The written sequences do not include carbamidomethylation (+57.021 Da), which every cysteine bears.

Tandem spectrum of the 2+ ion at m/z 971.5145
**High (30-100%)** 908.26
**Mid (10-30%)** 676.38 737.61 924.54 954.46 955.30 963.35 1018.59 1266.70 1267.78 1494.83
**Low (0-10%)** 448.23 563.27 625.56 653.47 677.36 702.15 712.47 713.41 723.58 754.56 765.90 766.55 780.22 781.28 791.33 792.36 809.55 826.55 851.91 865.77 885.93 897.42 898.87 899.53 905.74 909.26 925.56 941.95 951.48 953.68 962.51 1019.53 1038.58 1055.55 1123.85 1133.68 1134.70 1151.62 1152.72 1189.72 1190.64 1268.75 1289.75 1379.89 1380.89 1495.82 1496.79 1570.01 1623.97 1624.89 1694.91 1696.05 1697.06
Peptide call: IVGRAGVGVDNIDIDEATK
Assignment confidence: very strong, 99%
Also possible: -
Modified residues: none
Formula: C82H140N24O30
Precursor mass error: -1.2 ppm
Source protein: D-3-phosphoglycerate dehydrogenase (serA, P35136)
Protein positions: 65-83
Ions assigned: 924.54 (b10), 676.38 (y6), 1266.70 (b13), 963.35 (p-NH3^2), 1494.83 (b15), 1267.78 (b13 M+1), 1018.59 (y9), 1379.89 (b14), 1495.82 (b15 M+1), 925.56 (b10 M+1), 1694.91 (b17), 1151.62 (b12), 1019.53 (y9 M+1), 448.23 (y4), 1623.97 (b16), 791.33 (y7), 677.36 (y6 M+1), 1696.05 (b17 M+1), 809.55 (b9), 563.27 (y5), 962.51 (p-H2O^2), 653.47 (b7), 1038.58 (b11), 1289.75 (y12), 1380.89 (b14 M+1), 1152.72 (b12 M+1), 723.58 (y14^2), 792.36 (y7 M+1)

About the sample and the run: Sample organism: Bacillus subtilis subsp. subtilis str. 168. Sample conditions: strain: 168 trp+; material: cells (intracellular proteins); extract: Lys-C digest; method: LTQ Orbitrap Elite, CID. For these spectra the fragmentation method was CID. Fragment m/z values are accurate only to about 0.5.